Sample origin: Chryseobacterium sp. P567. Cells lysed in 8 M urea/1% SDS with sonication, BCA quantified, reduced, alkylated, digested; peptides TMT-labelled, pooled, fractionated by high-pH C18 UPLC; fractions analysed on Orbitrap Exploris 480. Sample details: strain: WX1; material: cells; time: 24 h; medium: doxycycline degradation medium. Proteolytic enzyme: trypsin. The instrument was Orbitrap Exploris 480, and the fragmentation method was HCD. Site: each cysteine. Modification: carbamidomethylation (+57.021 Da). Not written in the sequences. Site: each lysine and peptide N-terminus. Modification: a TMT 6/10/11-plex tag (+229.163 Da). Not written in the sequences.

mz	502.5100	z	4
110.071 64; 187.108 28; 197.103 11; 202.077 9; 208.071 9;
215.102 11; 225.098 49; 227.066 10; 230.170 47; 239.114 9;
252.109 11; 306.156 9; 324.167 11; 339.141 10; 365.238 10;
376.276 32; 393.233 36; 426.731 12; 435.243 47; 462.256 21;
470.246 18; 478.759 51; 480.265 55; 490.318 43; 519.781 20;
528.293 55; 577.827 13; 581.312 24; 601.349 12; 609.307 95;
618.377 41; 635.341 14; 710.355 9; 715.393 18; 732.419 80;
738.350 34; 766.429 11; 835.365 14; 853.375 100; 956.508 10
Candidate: YSEEDVVSHNQNK
Match confidence: very high, 99%
Calculated monoisotopic mass: 2006.0111 Da
Precursor error: -0.1 ppm
Observed mass: 2006.011 Da
Peak annotations:
110.071 64 (immonium H); 187.108 28 (internal-VS); 197.103 11 (internal-SH-CO); 202.077 9 (none); 208.071 9 (none);
215.102 11 (internal-DV); 225.098 49 (internal-SH); 227.066 10 (none); 230.170 47 (tag ion); 239.114 9 (none);
252.109 11 (internal-HN); 306.156 9 (internal-VSH-H2O); 324.167 11 (internal-VSH); 339.141 10 (internal-SHN); 365.238 10 (a1+);
376.276 32 (y1+); 393.233 36 (b1+); 426.731 12 (y5-NH3++); 435.243 47 (y5++); 462.256 21 (b2-H2O+);
470.246 18 (y6-NH3++); 478.759 51 (y6++); 480.265 55 (b2+); 490.318 43 (y2+); 519.781 20 (y7-NH3++);
528.293 55 (y7++); 577.827 13 (y8++); 581.312 24 (a3+); 601.349 12 (y3-NH3+); 609.307 95 (b3+);
618.377 41 (y3+); 635.341 14 (y9++); 710.355 9 (a4+); 715.393 18 (y4-NH3+); 732.419 80 (y4+);
738.350 34 (b4+); 766.429 11 (none); 835.365 14 (b5-H2O+); 853.375 100 (b5+); 956.508 10 (y6+)